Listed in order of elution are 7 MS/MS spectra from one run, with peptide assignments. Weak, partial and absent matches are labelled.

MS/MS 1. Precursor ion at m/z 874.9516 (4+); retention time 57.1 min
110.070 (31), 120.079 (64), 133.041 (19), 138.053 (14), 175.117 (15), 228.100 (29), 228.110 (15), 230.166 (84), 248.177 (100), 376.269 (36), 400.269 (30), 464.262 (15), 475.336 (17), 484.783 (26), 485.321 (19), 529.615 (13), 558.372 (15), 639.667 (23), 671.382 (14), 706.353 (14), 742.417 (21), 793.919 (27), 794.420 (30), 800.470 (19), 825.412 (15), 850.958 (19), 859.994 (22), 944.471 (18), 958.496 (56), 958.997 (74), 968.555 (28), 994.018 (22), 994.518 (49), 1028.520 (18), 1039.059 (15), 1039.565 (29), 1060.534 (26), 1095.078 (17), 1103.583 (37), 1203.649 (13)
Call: (+229.16)-GLPSSASDM(+15.99)SLQTEEQWEAGRSGIK(+229.16)K(+229.16) selected as M+1 (50%)
Precursor neutral mass: 3495.777 Da (M+1 peak)
Labelled peaks:
| m/z | ion |
|---|---|
| 376.269 | y1 |
| 1039.059 | y14^2 |
| 400.269 | b2 |
| 671.382 | b5 |
| 742.417 | b6 |
| 944.471 | b8 |
| 230.166 | whole tag |
| 1039.565 | y14^2 13C |

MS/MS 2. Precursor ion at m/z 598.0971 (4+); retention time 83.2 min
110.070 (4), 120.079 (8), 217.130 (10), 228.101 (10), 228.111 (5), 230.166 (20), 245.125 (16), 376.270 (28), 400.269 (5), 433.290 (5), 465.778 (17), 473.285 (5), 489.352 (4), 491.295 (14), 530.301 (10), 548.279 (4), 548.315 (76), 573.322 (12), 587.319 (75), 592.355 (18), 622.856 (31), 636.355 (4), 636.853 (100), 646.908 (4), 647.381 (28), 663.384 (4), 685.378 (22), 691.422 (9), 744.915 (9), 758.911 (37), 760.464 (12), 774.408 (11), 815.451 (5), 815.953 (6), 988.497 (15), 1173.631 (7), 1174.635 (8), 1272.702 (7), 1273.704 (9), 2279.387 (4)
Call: (+229.16)-VK(+229.16)EDENVPFLLVGN(+0.98)K(+229.16) (99%)
Elemental formula: C101[13C]12H184N21[15N]3O31
Error: -11.7 ppm
Intensity explained: 77%
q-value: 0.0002
Protein: Ras-related protein Ral-A (Rala, P63321)
Protein positions: 114-128
Precursor neutral mass: 2388.359 Da
Labelled peaks:
| m/z | ion |
|---|---|
| 376.270 | y1 |
| 491.295 | y2 |
| 548.315 | y3 |
| 647.381 | y4 |
| 760.464 | y5 |
| 465.778 | b4^2 |
| 530.301 | b5^2 |
| 1173.631 | b6 |
| 587.319 | b6^2 |
| 1272.702 | b7 |
| 636.853 | b7^2 |
| 685.378 | b8^2 |
| 758.911 | b9^2 |
| 815.451 | b10^2 |
| 473.285 | y2-H2O |
| 217.130 | internal-PF-CO |
| 245.125 | internal-PF |
| 120.079 | immonium F |
| 230.166 | whole tag |
| 815.953 | b10^2 13C |
| 1174.635 | b6 13C |
| 1273.704 | b7 13C |

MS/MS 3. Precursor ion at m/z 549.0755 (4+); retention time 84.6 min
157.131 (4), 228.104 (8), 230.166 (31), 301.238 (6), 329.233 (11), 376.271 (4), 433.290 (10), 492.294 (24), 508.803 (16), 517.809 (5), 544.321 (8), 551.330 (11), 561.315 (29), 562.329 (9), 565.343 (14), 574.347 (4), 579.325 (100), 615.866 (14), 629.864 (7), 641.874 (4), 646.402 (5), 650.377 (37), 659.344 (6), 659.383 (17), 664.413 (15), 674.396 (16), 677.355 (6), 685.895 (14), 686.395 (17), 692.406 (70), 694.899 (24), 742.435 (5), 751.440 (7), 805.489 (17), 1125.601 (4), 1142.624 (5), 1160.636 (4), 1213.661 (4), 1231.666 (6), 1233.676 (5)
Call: no reliable match
Precursor neutral mass: 2192.273 Da

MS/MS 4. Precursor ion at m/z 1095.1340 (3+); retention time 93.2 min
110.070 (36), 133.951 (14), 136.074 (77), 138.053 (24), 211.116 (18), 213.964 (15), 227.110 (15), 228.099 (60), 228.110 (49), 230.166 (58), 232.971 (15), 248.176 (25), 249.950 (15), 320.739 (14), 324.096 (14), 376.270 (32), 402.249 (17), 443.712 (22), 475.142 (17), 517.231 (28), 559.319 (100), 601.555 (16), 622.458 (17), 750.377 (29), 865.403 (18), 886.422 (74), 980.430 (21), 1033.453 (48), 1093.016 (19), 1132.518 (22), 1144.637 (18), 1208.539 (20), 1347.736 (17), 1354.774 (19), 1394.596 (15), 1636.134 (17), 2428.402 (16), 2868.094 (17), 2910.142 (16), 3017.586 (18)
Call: (+229.16)-TLDPDDM(+15.99)VYC(+57.02)GVYDN(+0.98)ALDN(+0.98)DNYNLAR (80%); alternatively (+229.16)-TLDPDDM(+15.99)VYC(+57.02)GVYDNALDN(+0.98)DNYNLAR selected as M+1 (5%)
The 1 Da shift has two readings: isotope or deamidation.
Protein: Glycogen debranching enzyme (Agl, F8VPN4)
Protein positions: 1416-1441
Precursor neutral mass: 3282.380 Da
Labelled peaks for the leading candidate:
| m/z | ion |
|---|---|
| 750.377 | y6 |
| 865.403 | y7 |
| 980.430 | y8 |
| 1208.539 | y10 |
| 1394.596 | y12 |
| 559.319 | b3 |
| 886.422 | b6 |
| 1033.453 | b7 |
| 1132.518 | b8 |
| 475.142 | internal-PDDM(+15.99) |
| 136.074 | immonium Y |
| 230.166 | whole tag |

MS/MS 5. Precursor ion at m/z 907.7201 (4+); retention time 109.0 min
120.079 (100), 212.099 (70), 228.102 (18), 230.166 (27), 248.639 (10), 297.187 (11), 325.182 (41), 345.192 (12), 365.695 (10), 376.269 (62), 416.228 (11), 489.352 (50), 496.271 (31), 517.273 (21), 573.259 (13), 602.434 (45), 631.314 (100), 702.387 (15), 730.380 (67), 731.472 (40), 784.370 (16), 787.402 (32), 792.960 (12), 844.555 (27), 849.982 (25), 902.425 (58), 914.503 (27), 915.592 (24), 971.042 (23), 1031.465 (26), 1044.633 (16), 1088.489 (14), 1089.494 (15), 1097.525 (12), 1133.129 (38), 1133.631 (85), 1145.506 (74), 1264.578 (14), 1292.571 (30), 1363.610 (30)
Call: (+229.16)-NC(+57.02)VPSDQDC(+57.02)K(+229.16)AQSM(+15.99)LVEQSEK(+229.16)LK(+229.16) selected as M+1 (60%)
Precursor neutral mass: 3626.851 Da (M+1 peak)
Labelled peaks:
| m/z | ion |
|---|---|
| 376.269 | y1 |
| 489.352 | y2 |
| 787.402 | b5 |
| 902.425 | b6 |
| 1145.506 | b8 |

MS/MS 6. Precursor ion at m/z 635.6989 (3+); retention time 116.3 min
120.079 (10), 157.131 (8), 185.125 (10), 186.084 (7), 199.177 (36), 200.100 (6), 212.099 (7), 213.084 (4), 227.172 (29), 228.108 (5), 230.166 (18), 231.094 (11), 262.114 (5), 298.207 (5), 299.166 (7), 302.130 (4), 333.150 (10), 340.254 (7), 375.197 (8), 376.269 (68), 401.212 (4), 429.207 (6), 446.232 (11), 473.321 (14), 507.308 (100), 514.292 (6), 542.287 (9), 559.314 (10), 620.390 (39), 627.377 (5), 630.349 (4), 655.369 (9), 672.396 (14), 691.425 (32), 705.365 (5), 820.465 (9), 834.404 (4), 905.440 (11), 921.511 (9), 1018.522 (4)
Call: ILLANFLAQTEALMK(+229.16) (99%)
Elemental formula: C85[13C]4H150N19[15N]O23S
Error: -13.6 ppm
Intensity explained: 83%
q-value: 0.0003
Precursor neutral mass: 1904.075 Da
Labelled peaks:
| m/z | ion |
|---|---|
| 376.269 | y1 |
| 507.308 | y2 |
| 620.390 | y3 |
| 691.425 | y4 |
| 820.465 | y5 |
| 921.511 | y6 |
| 227.172 | b2 |
| 340.254 | b3 |
| 672.396 | b6 |
| 655.369 | b6-NH3 |
| 199.177 | a2 |
| 157.131 | internal-LA-CO |
| 185.125 | internal-LA |
| 186.084 | internal-AN |
| 200.100 | internal-AQ |
| 213.084 | internal-TE-H2O |
| 231.094 | internal-TE |
| 262.114 | internal-NF |
| 298.207 | internal-LLA |
| 299.166 | internal-LAN |
| 302.130 | internal-TEA |
| 333.150 | internal-ANF |
| 375.197 | internal-NFL |
| 446.232 | internal-LANF |
| 120.079 | immonium F |
| 230.166 | whole tag |

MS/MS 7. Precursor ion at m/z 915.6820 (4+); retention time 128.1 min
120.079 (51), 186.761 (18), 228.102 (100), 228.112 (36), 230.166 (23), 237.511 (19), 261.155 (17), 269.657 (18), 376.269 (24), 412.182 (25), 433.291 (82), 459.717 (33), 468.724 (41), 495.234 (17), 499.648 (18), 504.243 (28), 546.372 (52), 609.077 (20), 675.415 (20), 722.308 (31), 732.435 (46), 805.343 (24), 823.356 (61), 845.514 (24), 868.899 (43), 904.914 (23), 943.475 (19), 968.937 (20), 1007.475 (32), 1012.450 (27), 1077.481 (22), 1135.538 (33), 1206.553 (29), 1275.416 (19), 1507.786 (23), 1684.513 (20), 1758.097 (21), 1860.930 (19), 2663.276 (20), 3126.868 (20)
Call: (+229.16)-SEEM(+15.99)TLAQLFLQSEAAYC(+57.02)C(+57.02)VSELGELGK(+229.16) + a sodium ion in place of a proton (+21.982 Da) (site open) (40%)
Precursor neutral mass: 3658.699 Da
Labelled peaks:
| m/z | ion |
|---|---|
| 376.269 | y1 |
| 433.291 | y2 |
| 546.372 | y3 |
| 675.415 | y4 |
| 732.435 | y5 |
| 845.514 | y6 |
| 868.899 | y13^2 |
| 968.937 | y15^2 |
| 1012.450 | y16^2 |
| 1206.553 | y19^2 |
| 722.308 | b4 |
| 823.356 | b5 |
| 1007.475 | b7 |
| 1135.538 | b8 |
| 805.343 | b5-H2O |
| 943.475 | b7-CH4SO |
| 261.155 | internal-LF |
| 120.079 | immonium F |
| 230.166 | whole tag |

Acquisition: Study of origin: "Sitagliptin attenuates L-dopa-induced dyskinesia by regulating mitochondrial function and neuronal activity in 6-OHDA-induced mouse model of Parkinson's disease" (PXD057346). The sample was prepared from Mus musculus. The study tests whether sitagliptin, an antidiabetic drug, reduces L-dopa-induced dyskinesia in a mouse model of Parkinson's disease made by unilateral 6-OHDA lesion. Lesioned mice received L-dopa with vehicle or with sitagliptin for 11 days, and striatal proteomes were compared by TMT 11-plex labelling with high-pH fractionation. Striatal proteins digested on S-Trap with trypsin/LysC, TMT 11-plex labelled, pooled, high-pH reversed-phase fractionated into 24 fractions; nanoLC on C18 with Orbitrap Exploris 240 plus FAIMS Pro (CV -45/-60), HCD MS/MS. The protein sample was treated with trypsin for digestion. MS2 spectra: HCD, acquired on Orbitrap Exploris 240.